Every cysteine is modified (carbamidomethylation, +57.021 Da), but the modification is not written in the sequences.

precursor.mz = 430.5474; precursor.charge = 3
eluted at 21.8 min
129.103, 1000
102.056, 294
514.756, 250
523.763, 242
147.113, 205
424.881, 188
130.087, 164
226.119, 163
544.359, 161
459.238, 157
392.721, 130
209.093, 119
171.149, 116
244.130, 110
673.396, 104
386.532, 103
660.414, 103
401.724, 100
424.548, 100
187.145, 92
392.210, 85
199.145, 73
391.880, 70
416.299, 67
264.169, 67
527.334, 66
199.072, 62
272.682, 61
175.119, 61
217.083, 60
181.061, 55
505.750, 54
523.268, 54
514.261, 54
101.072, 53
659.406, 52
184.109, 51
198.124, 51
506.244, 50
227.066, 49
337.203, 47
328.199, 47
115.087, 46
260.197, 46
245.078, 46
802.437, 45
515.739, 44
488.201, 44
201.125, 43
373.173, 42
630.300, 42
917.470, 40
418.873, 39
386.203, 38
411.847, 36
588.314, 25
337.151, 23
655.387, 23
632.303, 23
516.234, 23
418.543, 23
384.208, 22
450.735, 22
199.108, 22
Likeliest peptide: DKQ[Deamidated]DEEQRLK - 0.99
Chemical formula: C52H88N16O22; Monoisotopic mass: 1288.6259 Da; Share of listed intensity explained: 71%; Bonds covered: 9 of 9; Source protein: Calreticulin (CALR, P27797); Protein positions: 359-368
Ions assigned: 147.11: y1, 260.20: y2, 416.30: y3, 544.36: y4, 272.68: y4++, 673.40: y5, 337.20: y5++, 802.44: y6, 401.72: y6++, 917.47: y7, 459.24: y7++, 523.76: y8++, 392.21: y9+++, 244.13: b2, 373.17: b3, 488.20: b4, 129.10: y1-H2O, 130.09: y1-NH3, 527.33: y4-NH3, 264.17: y4-NH3++, 655.39: y5-H2O, 328.20: y5-H2O++, 392.72: y6-H2O++, 514.76: y8-H2O++, 226.12: b2-H2O, 424.55: precursor-H2O+++, 424.88: precursor-NH3+++, 217.08: int Q[Deamidated]D-CO, 245.08: int Q[Deamidated]D, 101.07: imm. Q, 102.06: imm. E

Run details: Organism: Homo sapiens. Sample conditions: material: cells; extract: HLA class I bound peptides (immunoprecipitation); fraction: SCX fraction 1. MS/MS fragmentation: HCD.